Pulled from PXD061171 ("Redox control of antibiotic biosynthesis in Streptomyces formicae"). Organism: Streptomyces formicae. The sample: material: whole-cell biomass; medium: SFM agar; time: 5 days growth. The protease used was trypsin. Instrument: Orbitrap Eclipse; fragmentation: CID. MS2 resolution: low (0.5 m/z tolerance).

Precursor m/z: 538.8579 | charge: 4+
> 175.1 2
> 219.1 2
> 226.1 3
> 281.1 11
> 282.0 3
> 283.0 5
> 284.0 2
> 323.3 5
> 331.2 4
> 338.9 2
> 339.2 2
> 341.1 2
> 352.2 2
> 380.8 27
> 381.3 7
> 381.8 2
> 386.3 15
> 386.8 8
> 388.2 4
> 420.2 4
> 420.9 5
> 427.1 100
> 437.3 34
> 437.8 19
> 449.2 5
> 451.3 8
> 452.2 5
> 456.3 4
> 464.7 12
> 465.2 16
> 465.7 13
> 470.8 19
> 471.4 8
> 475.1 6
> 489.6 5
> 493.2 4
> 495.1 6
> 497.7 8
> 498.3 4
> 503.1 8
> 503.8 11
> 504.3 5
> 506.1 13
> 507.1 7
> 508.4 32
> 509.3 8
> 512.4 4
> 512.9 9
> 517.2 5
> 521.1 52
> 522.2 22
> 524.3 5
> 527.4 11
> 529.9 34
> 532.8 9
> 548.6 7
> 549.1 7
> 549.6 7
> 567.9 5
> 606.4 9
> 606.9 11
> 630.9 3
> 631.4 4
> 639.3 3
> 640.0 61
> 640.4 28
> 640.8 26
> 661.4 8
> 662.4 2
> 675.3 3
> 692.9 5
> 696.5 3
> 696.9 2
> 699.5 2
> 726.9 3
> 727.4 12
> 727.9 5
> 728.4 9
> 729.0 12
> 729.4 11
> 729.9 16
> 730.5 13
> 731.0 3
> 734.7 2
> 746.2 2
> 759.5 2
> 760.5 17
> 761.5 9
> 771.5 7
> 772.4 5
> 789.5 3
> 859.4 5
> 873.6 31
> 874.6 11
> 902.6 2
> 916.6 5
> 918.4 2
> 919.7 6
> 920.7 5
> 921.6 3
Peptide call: (tmtpro)-ATALVLPQLK(tmtpro)GK(tmtpro) isolated at M+1 (probable, 90%)
Share of listed intensity explained: 33%
Backbone bonds with an ion: 7 of 11
Neutral mass: 2151.402 Da (M+1 peak)
Residues the ladder does not order: A1-L4, P7-Q8
Fragment matches:
ion	m/z
y6(3+)	427.1
b6(2+)	437.3
y1	451.3
y2	508.4
y2 M+1	509.3
y4(2+)	527.4
b9(2+)	606.4
y6(2+)	640.0
b4	661.4
b4 M+1	662.4
b5	760.5
b5 M+1	761.5
b6	873.6
b6 M+1	874.6